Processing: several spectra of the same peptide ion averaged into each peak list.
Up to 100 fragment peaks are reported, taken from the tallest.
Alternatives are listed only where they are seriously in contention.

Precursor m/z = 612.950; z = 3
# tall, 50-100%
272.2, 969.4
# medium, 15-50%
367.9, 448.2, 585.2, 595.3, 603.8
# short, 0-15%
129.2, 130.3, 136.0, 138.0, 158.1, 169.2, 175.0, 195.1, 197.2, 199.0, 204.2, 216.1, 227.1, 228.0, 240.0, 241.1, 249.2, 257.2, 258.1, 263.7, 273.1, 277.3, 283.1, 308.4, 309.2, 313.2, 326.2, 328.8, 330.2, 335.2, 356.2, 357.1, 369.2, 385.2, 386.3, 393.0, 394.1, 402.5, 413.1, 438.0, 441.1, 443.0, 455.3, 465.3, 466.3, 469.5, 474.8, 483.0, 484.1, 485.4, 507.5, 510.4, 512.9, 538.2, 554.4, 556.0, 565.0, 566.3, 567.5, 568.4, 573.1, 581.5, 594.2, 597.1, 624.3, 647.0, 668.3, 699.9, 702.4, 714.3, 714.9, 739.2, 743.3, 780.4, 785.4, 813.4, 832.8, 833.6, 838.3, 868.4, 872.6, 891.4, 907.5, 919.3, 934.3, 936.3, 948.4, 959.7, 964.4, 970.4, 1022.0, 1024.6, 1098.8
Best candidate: EQQPANAEPEEQVDPR (secure, 99%)
Formula: C75H117N23O31 | Matched intensity: 27% | Organism: Escherichia coli | Order taken from the database: E1-Q2, Q3-N6, P9-E10, E11-D14
Peak annotations:
- y(1), 175.0
- y(2), 272.2
- y(6), 743.3
- y(8), 969.4
- y(10) 2+, 585.2
- b(2), 258.1
- b(6), 668.3
- b(7), 739.2
- b(2)-H2O, 240.0
- y(8) M+1, 970.4

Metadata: Sample from Escherichia coli. Note that fragmentation was by HCD. Fragment masses are of low resolution, good to about 0.5 m/z.